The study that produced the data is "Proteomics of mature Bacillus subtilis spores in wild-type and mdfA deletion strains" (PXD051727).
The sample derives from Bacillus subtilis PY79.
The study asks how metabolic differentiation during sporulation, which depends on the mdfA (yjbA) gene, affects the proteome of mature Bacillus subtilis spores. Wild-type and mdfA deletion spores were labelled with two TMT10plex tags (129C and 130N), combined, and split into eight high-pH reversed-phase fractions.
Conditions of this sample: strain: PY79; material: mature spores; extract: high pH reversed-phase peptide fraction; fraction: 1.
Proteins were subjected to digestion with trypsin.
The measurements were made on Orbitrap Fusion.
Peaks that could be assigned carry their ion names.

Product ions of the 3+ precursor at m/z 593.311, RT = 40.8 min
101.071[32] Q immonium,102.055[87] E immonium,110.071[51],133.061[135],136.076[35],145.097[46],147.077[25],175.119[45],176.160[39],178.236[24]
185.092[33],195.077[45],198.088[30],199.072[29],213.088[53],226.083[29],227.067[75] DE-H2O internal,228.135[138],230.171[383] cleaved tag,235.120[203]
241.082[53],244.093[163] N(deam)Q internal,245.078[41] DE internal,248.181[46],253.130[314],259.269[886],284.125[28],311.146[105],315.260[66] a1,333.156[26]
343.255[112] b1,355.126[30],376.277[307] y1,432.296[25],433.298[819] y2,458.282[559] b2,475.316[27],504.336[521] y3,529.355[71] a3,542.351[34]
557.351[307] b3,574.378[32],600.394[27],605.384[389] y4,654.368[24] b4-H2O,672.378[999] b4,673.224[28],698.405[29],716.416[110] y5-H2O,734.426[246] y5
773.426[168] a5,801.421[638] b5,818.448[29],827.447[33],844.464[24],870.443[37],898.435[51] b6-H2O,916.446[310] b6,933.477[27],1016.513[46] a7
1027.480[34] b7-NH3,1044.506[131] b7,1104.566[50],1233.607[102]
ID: (tmt)-IDVDEN(deam)QETAGK(tmt)
P(correct): 98%
Chemical formula: C69[13C]8H126N16[15N]2O29; Calculated monoisotopic mass: 1776.9147 Da; Matched intensity: 69%; Bond coverage: 11 of 11; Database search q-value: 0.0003; Precursor neutral mass: 1776.911 Da; Stretches of unproven order: none